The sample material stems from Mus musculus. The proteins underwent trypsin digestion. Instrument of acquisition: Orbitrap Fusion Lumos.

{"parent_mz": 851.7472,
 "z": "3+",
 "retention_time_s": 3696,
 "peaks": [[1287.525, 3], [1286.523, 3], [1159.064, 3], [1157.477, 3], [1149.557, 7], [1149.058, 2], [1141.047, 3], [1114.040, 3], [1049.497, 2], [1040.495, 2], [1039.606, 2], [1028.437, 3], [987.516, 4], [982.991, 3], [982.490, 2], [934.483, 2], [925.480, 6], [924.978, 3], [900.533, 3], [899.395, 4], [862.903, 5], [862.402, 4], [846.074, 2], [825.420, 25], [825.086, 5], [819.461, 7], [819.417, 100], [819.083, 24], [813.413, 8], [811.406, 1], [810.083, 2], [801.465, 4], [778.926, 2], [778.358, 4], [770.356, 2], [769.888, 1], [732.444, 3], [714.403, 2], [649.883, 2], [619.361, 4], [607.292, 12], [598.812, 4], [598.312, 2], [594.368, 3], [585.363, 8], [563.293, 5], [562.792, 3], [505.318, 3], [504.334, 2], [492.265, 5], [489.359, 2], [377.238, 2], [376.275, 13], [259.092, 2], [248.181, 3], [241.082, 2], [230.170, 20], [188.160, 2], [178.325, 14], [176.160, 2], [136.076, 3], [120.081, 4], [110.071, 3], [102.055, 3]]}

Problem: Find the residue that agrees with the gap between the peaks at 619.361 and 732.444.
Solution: The step is 113.083; leucine or isoleucine (L/I) has residue mass 113.084 and matches it.

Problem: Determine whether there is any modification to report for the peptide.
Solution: The answer is yes: a TMT 6/10/11-plex tag on the N-terminus, phosphorylation on S12 and a TMT 6/10/11-plex tag on K16.

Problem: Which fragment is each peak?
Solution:
102.055: imm(E)
120.081: imm(F)
136.076: imm(Y)
230.170: tag ion
241.082: internal-EE-H2O
259.092: internal-EE
376.275: y1
377.238: b1
492.265: b2
505.318: y2
585.363: y8-H3PO4^2
607.292: b3
619.361: y3
649.883: y9-H3PO4^2
714.403: y10-H3PO4^2
732.444: y4
770.356: b4
778.358: b10^2
778.926: y11-H3PO4^2
801.465: y5-H3PO4
819.083: precursor-H3PO4^3
846.074: precursor-NH3^3
862.402: b12-H3PO4^2
862.903: b12-H3PO4^2 M+1
899.395: b5
900.533: y6-H3PO4
924.978: y13-H3PO4^2
925.480: y13-H3PO4^2 M+1
982.490: y14-H3PO4^2
982.991: y14-H3PO4^2 M+1
1028.437: b6
1040.495: b15-H3PO4^2
1157.477: b7
1286.523: b8
1287.525: b8 M+1

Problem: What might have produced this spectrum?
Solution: [TMT6plex]-FDDYEEEEIRVS[Phospho]INEK[TMT6plex]
Confidence: 99%
Runners-up: -

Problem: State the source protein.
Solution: cAMP-dependent protein kinase catalytic subunit alpha (Prkaca, P05132), residues 328 to 343.

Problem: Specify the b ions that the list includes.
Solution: b1, b2, b3, b4, b5, b6, b7, b8 and b10.

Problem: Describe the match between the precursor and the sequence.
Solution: Theory gives m/z 851.7436; the error is then +4.2 ppm.

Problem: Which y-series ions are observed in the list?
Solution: y1, y2, y3 and y4.